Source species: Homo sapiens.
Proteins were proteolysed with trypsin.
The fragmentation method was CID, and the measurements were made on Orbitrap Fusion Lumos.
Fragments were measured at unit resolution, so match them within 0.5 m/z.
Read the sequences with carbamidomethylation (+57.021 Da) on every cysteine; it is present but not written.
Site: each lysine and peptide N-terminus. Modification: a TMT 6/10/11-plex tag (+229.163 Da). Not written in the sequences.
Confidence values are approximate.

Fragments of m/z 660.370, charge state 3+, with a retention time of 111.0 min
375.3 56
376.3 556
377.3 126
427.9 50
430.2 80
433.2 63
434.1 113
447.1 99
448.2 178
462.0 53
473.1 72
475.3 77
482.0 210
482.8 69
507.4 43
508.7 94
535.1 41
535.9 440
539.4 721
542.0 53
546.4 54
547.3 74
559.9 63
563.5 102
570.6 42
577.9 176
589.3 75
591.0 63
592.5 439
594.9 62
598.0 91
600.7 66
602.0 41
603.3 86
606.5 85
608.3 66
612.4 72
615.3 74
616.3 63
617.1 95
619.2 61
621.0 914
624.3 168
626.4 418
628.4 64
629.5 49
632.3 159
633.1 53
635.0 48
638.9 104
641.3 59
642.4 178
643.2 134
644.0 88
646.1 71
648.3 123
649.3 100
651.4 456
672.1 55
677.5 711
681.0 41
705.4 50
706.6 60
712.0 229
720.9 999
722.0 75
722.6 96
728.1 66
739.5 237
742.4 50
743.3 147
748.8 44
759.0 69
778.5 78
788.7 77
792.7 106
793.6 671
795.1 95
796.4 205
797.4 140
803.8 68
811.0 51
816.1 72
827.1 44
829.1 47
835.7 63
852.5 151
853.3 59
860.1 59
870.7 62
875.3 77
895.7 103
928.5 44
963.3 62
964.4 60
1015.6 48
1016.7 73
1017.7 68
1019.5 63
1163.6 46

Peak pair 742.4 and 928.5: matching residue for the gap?
The gap equals 186.1 and corresponds to tryptophan (W), which has a residue mass of 186.1.

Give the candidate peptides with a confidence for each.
{"EAPASGWAALGLSYK": "99%"}

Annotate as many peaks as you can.
y1 +K 376.3
y2 +Y 539.4
y3 +S 626.4
y4 +L 739.5
y5 +G 796.4
y10^2 648.3
y14^2 811.0
b2 +EA 430.2
b6 742.4
b7 +W 928.5
b9^2 +AA 535.9
b10^2 +L 592.5
b11^2 +G 621.0
b12^2 +L 677.5
b13^2 +S 720.9
y5-18 778.5
y7-18^2 482.0
y10-18^2 638.9
b13-18^2 712.0
b14-18^2 793.6
y1 M+1 377.3